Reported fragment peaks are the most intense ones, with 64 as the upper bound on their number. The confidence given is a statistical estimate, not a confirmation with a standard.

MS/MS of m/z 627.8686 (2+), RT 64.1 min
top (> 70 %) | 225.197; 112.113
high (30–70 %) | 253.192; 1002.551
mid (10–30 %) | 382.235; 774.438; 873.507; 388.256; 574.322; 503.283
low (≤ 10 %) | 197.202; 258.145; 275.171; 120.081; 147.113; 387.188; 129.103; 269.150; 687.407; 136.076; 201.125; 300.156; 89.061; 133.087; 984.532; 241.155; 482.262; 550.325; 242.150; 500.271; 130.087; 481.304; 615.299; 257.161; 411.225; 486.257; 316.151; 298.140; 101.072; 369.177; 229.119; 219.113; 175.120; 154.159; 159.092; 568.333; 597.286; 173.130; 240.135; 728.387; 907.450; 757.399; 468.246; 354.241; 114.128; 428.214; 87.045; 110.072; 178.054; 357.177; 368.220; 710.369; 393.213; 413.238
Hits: {"[+26.0157]-ILEVSLADLQK": "fairly high, 85%"}
Mods: an acetaldehyde adduct on the N-terminus; Calculated mass: 1253.7231 Da; Precursor mass error: -0.4 ppm; Matched intensity: 82%; Source protein: Small ribosomal subunit protein eS1 (RPS1, A0A2H3HJP7); Organism: Gibberella zeae; Precursor neutral mass: 1253.723 Da; Order not shown by the fragments: I1-L2
Peak identities: 101.07 -> immonium Q; 112.11 -> a1; 129.10 -> y1-H2O; 130.09 -> y1-NH3; 147.11 -> y1; 173.13 -> internal SL-CO; 201.13 -> internal SL; 225.20 -> a2; 229.12 -> internal EV; 242.15 -> internal LQ; 253.19 -> b2; 257.16 -> y2-H2O; 258.15 -> y2-NH3; 275.17 -> y2; 298.14 -> internal EVS-H2O; 300.16 -> internal LAD; 316.15 -> internal EVS; 354.24 -> a3; 357.18 -> internal DLQ; 382.24 -> b3; 387.19 -> internal SLAD; 388.26 -> y3; 413.24 -> internal LADL; 428.21 -> internal ADLQ; 481.30 -> b4; 486.26 -> y4-NH3; 503.28 -> y4; 550.33 -> b5-H2O; 568.33 -> b5; 574.32 -> y5; 687.41 -> y6; 774.44 -> y7; 873.51 -> y8; 984.53 -> y9-H2O; 1002.55 -> y9

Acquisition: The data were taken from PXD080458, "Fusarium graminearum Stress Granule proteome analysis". The sample material stems from Fusarium graminearum. Conditions of this sample: extract: stress granule-enriched fraction. The peptides result from digestion with trypsin. Instrument = Q Exactive.